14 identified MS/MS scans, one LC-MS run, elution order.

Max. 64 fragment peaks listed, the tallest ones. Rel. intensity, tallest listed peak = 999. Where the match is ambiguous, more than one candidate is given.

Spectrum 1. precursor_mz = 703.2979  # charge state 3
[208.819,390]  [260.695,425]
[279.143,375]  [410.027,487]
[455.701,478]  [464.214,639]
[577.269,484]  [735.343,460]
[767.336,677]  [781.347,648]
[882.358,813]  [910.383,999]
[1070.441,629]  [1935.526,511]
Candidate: LGAHESGEEQSTDTENM[Oxidation]TR 90%
Modified residues: oxidation on M17; Intensity explained: 59%; Measured neutral mass: 2106.872 Da
Interpreted peaks:
m/z 455.70: b9 2+
m/z 577.27: b6-H2O
m/z 767.34: y6
m/z 781.35: b8
m/z 882.36: y7
m/z 910.38: b9
m/z 1070.44: y9

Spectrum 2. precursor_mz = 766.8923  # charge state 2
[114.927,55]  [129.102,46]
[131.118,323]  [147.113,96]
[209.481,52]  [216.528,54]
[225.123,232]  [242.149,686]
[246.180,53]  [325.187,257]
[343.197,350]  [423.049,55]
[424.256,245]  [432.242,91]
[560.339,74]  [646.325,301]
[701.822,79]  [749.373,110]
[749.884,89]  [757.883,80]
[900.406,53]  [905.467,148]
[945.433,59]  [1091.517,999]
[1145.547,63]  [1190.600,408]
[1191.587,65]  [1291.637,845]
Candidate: LQTVGETDEKGEVK 99%
Modified residues: none; Intensity explained: 82%; Measured neutral mass: 1531.770 Da
Interpreted peaks:
m/z 129.10: y1-H2O
m/z 147.11: y1
m/z 225.12: b2-NH3
m/z 242.15: b2
m/z 246.18: y2
m/z 325.19: b3-H2O
m/z 343.20: b3
m/z 424.26: b4-H2O
m/z 432.24: y4
m/z 560.34: y5
m/z 646.33: y12 2+
m/z 757.88: p-H2O 2+
m/z 905.47: y8
m/z 1091.52: y10
m/z 1190.60: y11
m/z 1291.64: y12

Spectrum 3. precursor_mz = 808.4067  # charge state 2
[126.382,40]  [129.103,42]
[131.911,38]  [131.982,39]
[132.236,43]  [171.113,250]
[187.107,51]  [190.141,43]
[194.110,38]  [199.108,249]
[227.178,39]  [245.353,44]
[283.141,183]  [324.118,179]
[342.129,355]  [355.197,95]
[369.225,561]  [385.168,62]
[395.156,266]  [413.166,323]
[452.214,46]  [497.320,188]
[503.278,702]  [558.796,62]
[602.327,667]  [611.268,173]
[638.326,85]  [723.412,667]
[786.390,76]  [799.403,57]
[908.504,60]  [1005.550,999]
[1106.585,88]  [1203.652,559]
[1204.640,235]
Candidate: [Gln->pyro-Glu]-QETAPTPGQPEKPPR 99%
Modified residues: cyclisation to pyroglutamate on the N-terminus; Intensity explained: 87%; Measured neutral mass: 1614.799 Da
Interpreted peaks:
m/z 171.11: internal PT-CO
m/z 199.11: internal PT
m/z 283.14: internal PGQ
m/z 324.12: b3-H2O
m/z 342.13: b3
m/z 355.20: internal PEK
m/z 369.23: y3
m/z 395.16: b4-H2O
m/z 413.17: b4
m/z 497.32: y4
m/z 503.28: y9 2+
m/z 602.33: y11 2+
m/z 611.27: b6
m/z 723.41: y6
m/z 799.40: p-H2O 2+
m/z 908.50: y8
m/z 1005.55: y9
m/z 1106.59: y10
m/z 1203.65: y11

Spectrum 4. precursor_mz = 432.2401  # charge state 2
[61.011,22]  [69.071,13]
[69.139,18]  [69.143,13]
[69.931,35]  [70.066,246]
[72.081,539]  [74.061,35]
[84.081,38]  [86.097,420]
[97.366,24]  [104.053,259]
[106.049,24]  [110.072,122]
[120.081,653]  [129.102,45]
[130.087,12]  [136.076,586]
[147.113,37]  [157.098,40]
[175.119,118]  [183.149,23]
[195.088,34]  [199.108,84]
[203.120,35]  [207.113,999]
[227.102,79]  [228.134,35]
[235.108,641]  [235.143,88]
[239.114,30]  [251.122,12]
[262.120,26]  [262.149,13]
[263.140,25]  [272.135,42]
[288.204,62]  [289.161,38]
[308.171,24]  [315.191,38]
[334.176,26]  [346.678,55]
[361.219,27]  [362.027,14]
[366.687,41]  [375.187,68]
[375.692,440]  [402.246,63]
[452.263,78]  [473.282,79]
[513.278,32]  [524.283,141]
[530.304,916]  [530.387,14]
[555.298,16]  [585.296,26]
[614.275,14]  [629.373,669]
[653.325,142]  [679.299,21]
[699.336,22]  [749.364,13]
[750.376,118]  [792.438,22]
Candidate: AYVGALNR 99%
Modified residues: none; Intensity explained: 63%; Measured neutral mass: 862.466 Da
Interpreted peaks:
m/z 72.08: immonium V
m/z 86.10: immonium L/I
m/z 129.10: internal VG-CO
m/z 136.08: immonium Y
m/z 157.10: internal VG
m/z 175.12: y1
m/z 207.11: a2
m/z 228.13: internal LN
m/z 235.11: b2
m/z 235.14: internal YV-CO
m/z 263.14: internal YV
m/z 272.14: y2-NH3
m/z 289.16: y2
m/z 315.19: y6 2+
m/z 334.18: b3
m/z 402.25: y3
m/z 473.28: y4
m/z 513.28: y5-NH3
m/z 530.30: y5
m/z 629.37: y6
m/z 792.44: y7

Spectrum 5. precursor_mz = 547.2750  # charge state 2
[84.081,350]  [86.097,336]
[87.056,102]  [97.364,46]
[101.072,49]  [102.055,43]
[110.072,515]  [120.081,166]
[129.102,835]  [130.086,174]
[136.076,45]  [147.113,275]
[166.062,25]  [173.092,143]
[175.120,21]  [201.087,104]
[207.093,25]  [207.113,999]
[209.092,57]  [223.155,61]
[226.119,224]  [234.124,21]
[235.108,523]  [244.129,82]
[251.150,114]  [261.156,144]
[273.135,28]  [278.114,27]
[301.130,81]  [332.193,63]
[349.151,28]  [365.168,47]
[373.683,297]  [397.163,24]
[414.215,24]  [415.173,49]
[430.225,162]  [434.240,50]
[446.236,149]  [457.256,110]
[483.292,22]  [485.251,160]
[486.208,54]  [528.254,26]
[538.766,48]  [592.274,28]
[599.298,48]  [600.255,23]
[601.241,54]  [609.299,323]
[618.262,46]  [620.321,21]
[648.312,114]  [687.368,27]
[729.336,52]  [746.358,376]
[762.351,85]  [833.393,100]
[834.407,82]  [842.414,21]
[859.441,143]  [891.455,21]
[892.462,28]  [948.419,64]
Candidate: SFLHYNANK 99%
Modified residues: none; Intensity explained: 86%; Measured neutral mass: 1092.535 Da
Interpreted peaks:
m/z 84.08: immonium K-NH3
m/z 86.10: immonium L/I
m/z 87.06: immonium N
m/z 110.07: immonium H
m/z 120.08: immonium F
m/z 129.10: y1-H2O
m/z 130.09: y1-NH3
m/z 136.08: immonium Y
m/z 147.11: y1
m/z 207.11: a2
m/z 223.16: internal LH-CO
m/z 234.12: b4-H2O 2+
m/z 235.11: b2
m/z 244.13: y2-NH3
m/z 251.15: internal LH
m/z 261.16: y2
m/z 273.14: internal HY-CO
m/z 278.11: internal YN
m/z 301.13: internal HY
m/z 332.19: y3
m/z 349.15: internal YNA
m/z 365.17: y6-NH3 2+
m/z 373.68: y6 2+
m/z 414.22: internal LHY
m/z 415.17: internal HYN
m/z 430.23: y7 2+
m/z 446.24: y4
m/z 457.26: a4
m/z 485.25: b4
m/z 486.21: internal HYNA
m/z 528.25: internal LHYN
m/z 538.77: p-NH3 2+
m/z 592.27: y5-NH3
m/z 609.30: y5
m/z 620.32: a5
m/z 648.31: b5
m/z 729.34: y6-NH3
m/z 746.36: y6
m/z 762.35: b6
m/z 833.39: b7
m/z 842.41: y7-NH3
m/z 859.44: y7

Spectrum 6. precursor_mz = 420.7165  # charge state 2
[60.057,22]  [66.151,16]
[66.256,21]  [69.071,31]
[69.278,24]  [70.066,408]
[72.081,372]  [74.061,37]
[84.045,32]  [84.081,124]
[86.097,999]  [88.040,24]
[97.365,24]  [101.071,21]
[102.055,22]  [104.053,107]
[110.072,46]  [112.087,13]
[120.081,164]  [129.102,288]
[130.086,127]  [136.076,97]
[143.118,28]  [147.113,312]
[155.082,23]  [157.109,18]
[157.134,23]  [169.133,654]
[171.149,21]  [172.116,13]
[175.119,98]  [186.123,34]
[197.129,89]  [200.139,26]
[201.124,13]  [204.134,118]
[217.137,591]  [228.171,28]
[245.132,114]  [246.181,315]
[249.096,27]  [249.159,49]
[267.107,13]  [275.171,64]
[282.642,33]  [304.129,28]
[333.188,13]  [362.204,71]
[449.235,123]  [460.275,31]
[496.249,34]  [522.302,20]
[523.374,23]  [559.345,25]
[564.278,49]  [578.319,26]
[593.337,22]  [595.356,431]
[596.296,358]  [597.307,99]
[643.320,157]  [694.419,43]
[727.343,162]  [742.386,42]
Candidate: IMFSSAGK 99%
Modified residues: none; Intensity explained: 45%; Measured neutral mass: 839.418 Da
Interpreted peaks:
m/z 84.08: immonium K-NH3
m/z 86.10: immonium L/I
m/z 104.05: immonium M
m/z 120.08: immonium F
m/z 129.10: y1-H2O
m/z 130.09: y1-NH3
m/z 147.11: y1
m/z 186.12: y2-H2O
m/z 204.13: y2
m/z 217.14: a2
m/z 245.13: b2
m/z 275.17: y3
m/z 362.20: y4
m/z 449.24: y5
m/z 727.34: y7

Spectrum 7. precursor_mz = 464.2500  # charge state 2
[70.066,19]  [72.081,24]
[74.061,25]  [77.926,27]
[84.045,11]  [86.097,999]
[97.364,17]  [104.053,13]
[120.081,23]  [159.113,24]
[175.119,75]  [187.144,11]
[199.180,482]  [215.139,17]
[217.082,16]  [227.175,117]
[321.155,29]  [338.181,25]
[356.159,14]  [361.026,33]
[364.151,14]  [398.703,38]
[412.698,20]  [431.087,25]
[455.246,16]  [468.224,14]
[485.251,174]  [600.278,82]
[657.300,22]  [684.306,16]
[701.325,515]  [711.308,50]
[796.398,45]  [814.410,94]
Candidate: LLTDFYR 99%
Modified residues: none; Intensity explained: 90%; Measured neutral mass: 926.485 Da
Interpreted peaks:
m/z 74.06: immonium T
m/z 86.10: immonium L/I
m/z 120.08: immonium F
m/z 175.12: y1
m/z 187.14: internal LT-CO
m/z 199.18: a2
m/z 215.14: internal LT
m/z 217.08: internal TD
m/z 227.18: b2
m/z 321.16: y2-NH3
m/z 338.18: y2
m/z 364.15: internal TDF
m/z 398.70: y6-H2O 2+
m/z 455.25: p-H2O 2+
m/z 468.22: y3-NH3
m/z 485.25: y3
m/z 600.28: y4
m/z 701.33: y5
m/z 796.40: y6-H2O
m/z 814.41: y6

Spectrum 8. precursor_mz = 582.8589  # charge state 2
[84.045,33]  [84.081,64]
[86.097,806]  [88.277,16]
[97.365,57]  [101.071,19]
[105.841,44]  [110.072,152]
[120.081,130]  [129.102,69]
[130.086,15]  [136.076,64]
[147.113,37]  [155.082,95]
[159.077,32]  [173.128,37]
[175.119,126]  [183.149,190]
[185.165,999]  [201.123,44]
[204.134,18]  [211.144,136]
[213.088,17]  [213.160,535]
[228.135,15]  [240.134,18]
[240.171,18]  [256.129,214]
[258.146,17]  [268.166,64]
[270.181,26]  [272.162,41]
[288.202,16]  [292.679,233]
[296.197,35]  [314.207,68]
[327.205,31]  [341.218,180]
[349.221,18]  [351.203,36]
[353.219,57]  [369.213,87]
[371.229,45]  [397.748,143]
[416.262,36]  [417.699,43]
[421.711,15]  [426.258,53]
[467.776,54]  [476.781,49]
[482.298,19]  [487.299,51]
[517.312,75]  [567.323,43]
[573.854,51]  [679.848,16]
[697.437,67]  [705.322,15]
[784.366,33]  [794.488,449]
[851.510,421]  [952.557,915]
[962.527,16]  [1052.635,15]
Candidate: LVTGPLPAGALR 99%
Modified residues: none; Intensity explained: 83%; Measured neutral mass: 1163.703 Da
Interpreted peaks:
m/z 86.10: immonium L/I
m/z 155.08: internal GP
m/z 159.08: internal TG
m/z 173.13: internal VT-CO
m/z 175.12: y1
m/z 183.15: internal PL-CO
m/z 185.17: a2
m/z 201.12: internal VT
m/z 211.14: internal PL
m/z 213.16: b2
m/z 240.13: internal VTG-H2O
m/z 256.13: internal TGP
m/z 258.15: internal VTG
m/z 268.17: internal GPL
m/z 288.20: y2
m/z 292.68: y6 2+
m/z 296.20: b3-H2O
m/z 314.21: b3
m/z 349.22: y7 2+
m/z 353.22: b4-H2O
m/z 369.21: internal TGPL
m/z 371.23: b4
m/z 397.75: y8 2+
m/z 416.26: y4
m/z 426.26: y9 2+
m/z 467.78: y10-H2O 2+
m/z 476.78: y10 2+
m/z 487.30: y5
m/z 517.31: y11-H2O 2+
m/z 567.32: y6-NH3
m/z 573.85: p-H2O 2+
m/z 697.44: y7
m/z 794.49: y8
m/z 851.51: y9
m/z 952.56: y10

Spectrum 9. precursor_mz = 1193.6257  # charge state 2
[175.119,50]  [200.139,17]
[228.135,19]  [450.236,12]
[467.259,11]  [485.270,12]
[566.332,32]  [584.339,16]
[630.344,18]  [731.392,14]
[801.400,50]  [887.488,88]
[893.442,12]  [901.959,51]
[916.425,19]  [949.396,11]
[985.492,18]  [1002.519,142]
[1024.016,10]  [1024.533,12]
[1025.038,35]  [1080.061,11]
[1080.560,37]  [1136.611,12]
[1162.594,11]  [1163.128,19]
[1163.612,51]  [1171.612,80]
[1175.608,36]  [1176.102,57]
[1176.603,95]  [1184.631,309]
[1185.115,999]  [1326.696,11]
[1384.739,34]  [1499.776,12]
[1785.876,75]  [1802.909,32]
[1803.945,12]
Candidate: QVLGSVPSTTVLSDDRTPLMNR 90%
Modified residues: none; Intensity explained: 80%; Measured neutral mass: 2385.237 Da
Interpreted peaks:
m/z 175.12: y1
m/z 200.14: a2
m/z 228.14: b2
m/z 467.26: b5-H2O
m/z 485.27: b5
m/z 566.33: b6-H2O
m/z 584.34: b6
m/z 630.34: y5
m/z 731.39: y6
m/z 801.40: y14-NH3 2+
m/z 887.49: y7
m/z 893.44: y16-NH3 2+
m/z 901.96: y16 2+
m/z 985.49: y8-NH3
m/z 1002.52: y8
m/z 1080.06: y20 2+
m/z 1184.63: p-H2O 2+
m/z 1185.12: p-NH3 2+
m/z 1384.74: b14
m/z 1499.78: b15
m/z 1785.88: y16-NH3
m/z 1802.91: y16

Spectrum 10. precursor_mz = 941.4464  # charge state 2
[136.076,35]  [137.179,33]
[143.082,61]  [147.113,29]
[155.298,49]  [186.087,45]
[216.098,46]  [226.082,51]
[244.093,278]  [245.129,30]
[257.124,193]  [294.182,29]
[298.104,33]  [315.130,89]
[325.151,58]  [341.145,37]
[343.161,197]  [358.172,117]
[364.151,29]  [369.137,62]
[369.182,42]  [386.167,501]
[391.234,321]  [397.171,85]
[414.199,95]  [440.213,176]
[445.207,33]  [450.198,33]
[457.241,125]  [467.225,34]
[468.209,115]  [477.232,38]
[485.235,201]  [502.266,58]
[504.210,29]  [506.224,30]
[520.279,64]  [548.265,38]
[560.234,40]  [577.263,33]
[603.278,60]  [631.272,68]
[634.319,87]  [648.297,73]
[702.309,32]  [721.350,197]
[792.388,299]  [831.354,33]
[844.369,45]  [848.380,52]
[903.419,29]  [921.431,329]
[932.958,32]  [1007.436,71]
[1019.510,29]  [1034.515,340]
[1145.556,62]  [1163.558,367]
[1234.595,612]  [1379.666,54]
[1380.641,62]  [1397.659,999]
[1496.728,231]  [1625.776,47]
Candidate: AANEVYAELEASNEPFK 99%
Modified residues: none; Intensity explained: 88%; Measured neutral mass: 1880.878 Da
Interpreted peaks:
m/z 136.08: immonium Y
m/z 143.08: b2
m/z 147.11: y1
m/z 186.09: internal AN
m/z 216.10: internal NE-CO
m/z 226.08: internal NE-H2O
m/z 244.09: internal NE
m/z 245.13: internal PF
m/z 257.12: b3
m/z 294.18: y2
m/z 315.13: internal ANE
m/z 325.15: internal NEV-H2O
m/z 341.15: internal NEP
m/z 343.16: internal NEV
m/z 358.17: a4
m/z 364.15: internal YAE
m/z 369.14: b4-NH3
m/z 386.17: b4
m/z 391.23: y3
m/z 414.20: internal ANEV
m/z 457.24: a5
m/z 467.23: b5-H2O
m/z 468.21: b5-NH3
m/z 477.23: internal YAEL
m/z 485.24: b5
m/z 502.27: y4-H2O
m/z 506.22: internal NEVY
m/z 520.28: y4
m/z 631.27: b6-NH3
m/z 634.32: y5
m/z 648.30: b6
m/z 702.31: b7-NH3
m/z 721.35: y6
m/z 792.39: y7
m/z 831.35: b8-NH3
m/z 848.38: b8
m/z 903.42: y8-H2O
m/z 921.43: y8
m/z 1034.52: y9
m/z 1145.56: y10-H2O
m/z 1163.56: y10
m/z 1234.60: y11
m/z 1380.64: y12-NH3
m/z 1397.66: y12
m/z 1496.73: y13
m/z 1625.78: y14

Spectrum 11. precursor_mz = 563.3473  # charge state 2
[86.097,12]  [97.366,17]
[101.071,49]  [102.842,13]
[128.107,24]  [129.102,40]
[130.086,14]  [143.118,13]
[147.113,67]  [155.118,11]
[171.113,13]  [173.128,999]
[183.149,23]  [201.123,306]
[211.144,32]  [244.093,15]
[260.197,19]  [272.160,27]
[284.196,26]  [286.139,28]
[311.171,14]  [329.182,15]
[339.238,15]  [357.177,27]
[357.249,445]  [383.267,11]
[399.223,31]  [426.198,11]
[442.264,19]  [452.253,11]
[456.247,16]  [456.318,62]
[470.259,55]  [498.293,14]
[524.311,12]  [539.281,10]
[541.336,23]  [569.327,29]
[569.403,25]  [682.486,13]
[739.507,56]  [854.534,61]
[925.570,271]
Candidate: TVADGLLVPLK 99%
Modified residues: none; Intensity explained: 89%; Measured neutral mass: 1124.680 Da
Interpreted peaks:
m/z 86.10: immonium L/I
m/z 129.10: y1-H2O
m/z 130.09: y1-NH3
m/z 143.12: internal VA-CO
m/z 147.11: y1
m/z 171.11: internal VA
m/z 173.13: a2
m/z 183.15: internal PL-CO
m/z 201.12: b2
m/z 211.14: internal PL
m/z 244.09: internal ADG
m/z 260.20: y2
m/z 272.16: b3
m/z 284.20: internal GLL
m/z 286.14: internal VAD
m/z 339.24: y3-H2O
m/z 357.18: internal ADGL
m/z 357.25: y3
m/z 383.27: internal GLLV
m/z 399.22: internal DGLL
m/z 426.20: b5-H2O
m/z 456.32: y4
m/z 539.28: b6-H2O
m/z 569.40: y5
m/z 682.49: y6
m/z 739.51: y7
m/z 854.53: y8
m/z 925.57: y9

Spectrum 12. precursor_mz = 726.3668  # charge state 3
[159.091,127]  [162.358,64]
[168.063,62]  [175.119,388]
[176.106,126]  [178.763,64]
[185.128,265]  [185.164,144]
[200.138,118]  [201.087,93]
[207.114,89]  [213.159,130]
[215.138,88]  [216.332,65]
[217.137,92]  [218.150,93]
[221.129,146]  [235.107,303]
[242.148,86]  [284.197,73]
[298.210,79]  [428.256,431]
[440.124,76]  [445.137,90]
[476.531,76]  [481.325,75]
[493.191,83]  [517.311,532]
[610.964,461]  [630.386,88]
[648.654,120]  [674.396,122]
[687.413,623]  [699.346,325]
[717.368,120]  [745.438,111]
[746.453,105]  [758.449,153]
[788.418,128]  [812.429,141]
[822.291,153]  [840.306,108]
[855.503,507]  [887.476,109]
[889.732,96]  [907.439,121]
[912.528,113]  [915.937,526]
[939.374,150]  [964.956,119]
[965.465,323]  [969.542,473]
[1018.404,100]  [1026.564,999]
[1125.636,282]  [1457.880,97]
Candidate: ESMDYDVVIVGGGPAGLSAAIR 99%
Modified residues: none; Intensity explained: 54%; Measured neutral mass: 2176.079 Da
Interpreted peaks:
m/z 175.12: y1
m/z 185.13: internal AI
m/z 185.16: internal VI-CO
m/z 213.16: internal VI
m/z 242.15: internal AGL
m/z 428.26: y9 2+
m/z 445.14: b4-H2O
m/z 493.19: internal DYDV
m/z 517.31: y5
m/z 630.39: y6
m/z 687.41: y7
m/z 758.45: y8
m/z 822.29: b7-H2O
m/z 840.31: b7
m/z 855.50: y9
m/z 912.53: y10
m/z 939.37: b8
m/z 969.54: y11
m/z 1026.56: y12
m/z 1125.64: y13

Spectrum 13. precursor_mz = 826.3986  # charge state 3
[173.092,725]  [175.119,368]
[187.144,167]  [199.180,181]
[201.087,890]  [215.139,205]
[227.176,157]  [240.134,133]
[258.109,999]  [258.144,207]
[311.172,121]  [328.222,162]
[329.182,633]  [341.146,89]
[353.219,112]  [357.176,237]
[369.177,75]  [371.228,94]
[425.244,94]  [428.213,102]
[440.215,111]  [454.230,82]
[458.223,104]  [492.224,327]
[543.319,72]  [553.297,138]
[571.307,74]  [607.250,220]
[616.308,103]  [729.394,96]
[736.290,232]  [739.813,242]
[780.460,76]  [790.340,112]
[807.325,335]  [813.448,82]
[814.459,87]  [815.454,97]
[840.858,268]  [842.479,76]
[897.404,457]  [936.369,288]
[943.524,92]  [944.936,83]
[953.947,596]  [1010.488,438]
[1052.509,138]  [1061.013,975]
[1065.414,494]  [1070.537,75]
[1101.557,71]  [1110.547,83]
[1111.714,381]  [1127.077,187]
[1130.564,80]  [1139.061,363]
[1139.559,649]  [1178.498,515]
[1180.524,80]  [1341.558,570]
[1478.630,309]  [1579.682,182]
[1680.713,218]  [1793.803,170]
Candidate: AEGVTIILTTHYLEEAEDMADR 99%
Modified residues: none; Intensity explained: 86%; Measured neutral mass: 2476.174 Da
Interpreted peaks:
m/z 173.09: a2
m/z 175.12: y1
m/z 187.14: internal TI-CO
m/z 199.18: internal II-CO
m/z 201.09: b2
m/z 215.14: internal TI
m/z 227.18: internal II
m/z 240.13: internal GVT-H2O
m/z 258.11: b3
m/z 258.14: internal GVT
m/z 328.22: internal TII
m/z 329.18: a4
m/z 357.18: b4
m/z 371.23: internal GVTI
m/z 440.22: b5-H2O
m/z 458.22: b5
m/z 492.22: y4
m/z 553.30: b6-H2O
m/z 571.31: b6
m/z 607.25: y5
m/z 736.29: y6
m/z 739.81: y12 2+
m/z 790.34: y13 2+
m/z 807.33: y7
m/z 840.86: y14 2+
m/z 897.40: y15 2+
m/z 936.37: y8
m/z 944.94: y16-H2O 2+
m/z 953.95: y16 2+
m/z 1010.49: y17 2+
m/z 1052.51: y18-NH3 2+
m/z 1061.01: y18 2+
m/z 1065.41: y9
m/z 1110.55: y19 2+
m/z 1139.06: y20 2+
m/z 1139.56: y20 2+ isotope
m/z 1178.50: y10
m/z 1341.56: y11
m/z 1478.63: y12
m/z 1579.68: y13
m/z 1680.71: y14
m/z 1793.80: y15

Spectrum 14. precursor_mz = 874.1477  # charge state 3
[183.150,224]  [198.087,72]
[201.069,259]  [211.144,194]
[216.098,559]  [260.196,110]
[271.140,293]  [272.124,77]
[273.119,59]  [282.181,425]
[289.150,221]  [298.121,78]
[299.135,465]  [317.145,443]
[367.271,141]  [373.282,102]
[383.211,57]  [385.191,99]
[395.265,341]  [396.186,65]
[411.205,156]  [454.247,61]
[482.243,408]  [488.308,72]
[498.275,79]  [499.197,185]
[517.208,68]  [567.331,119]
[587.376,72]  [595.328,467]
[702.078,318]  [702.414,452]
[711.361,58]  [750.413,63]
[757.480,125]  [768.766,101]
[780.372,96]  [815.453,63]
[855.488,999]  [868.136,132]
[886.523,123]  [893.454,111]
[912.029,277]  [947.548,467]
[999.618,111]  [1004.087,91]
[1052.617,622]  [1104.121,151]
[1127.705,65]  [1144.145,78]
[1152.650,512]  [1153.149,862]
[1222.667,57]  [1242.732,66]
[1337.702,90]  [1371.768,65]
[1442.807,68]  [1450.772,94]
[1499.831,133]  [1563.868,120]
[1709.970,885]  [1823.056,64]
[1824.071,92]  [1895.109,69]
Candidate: TGGTPCPIALPIGAEDKLEGIVDLIK 90%
Measured neutral mass: 2619.421 Da
Interpreted peaks:
m/z 183.15: internal PI-CO
m/z 198.09: b3-H2O
m/z 201.07: internal PC
m/z 211.14: internal PI
m/z 216.10: b3
m/z 260.20: y2
m/z 282.18: internal PIA
m/z 289.15: a4
m/z 298.12: internal PCP
m/z 299.14: b4-H2O
m/z 317.15: b4
m/z 373.28: y3
m/z 385.19: internal CPIA
m/z 395.27: internal PIAL
m/z 396.19: b5-H2O
m/z 411.21: internal PCPI
m/z 482.24: internal PCPIA
m/z 488.31: y4
m/z 499.20: b6-H2O
m/z 517.21: b6
m/z 587.38: y5
m/z 595.33: internal PCPIAL
m/z 750.41: y14 2+
m/z 757.48: y7
m/z 780.37: b9-H2O
m/z 855.49: y16 2+
m/z 868.14: p-H2O 3+
m/z 886.52: y8
m/z 893.45: b10-H2O
m/z 912.03: y17 2+
m/z 947.55: y18 2+
m/z 1004.09: y19 2+
m/z 1052.62: y20 2+
m/z 1104.12: y21 2+
m/z 1127.71: y10
m/z 1152.65: y22 2+
m/z 1153.15: y22 2+ isotope
m/z 1222.67: y24-H2O 2+
m/z 1242.73: y11
m/z 1371.77: y12
m/z 1442.81: y13
m/z 1499.83: y14
m/z 1709.97: y16
m/z 1823.06: y17
m/z 1824.07: y17 isotope

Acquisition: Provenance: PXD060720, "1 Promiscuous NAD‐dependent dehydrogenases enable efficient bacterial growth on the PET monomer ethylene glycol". Species: Paracoccus denitrificans SD1. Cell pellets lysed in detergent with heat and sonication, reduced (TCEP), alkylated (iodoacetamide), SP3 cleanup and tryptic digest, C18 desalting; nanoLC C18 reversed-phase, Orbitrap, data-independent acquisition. Protein digestion was performed with trypsin. Spectra from Orbitrap Exploris 480, fragmentation method HCD.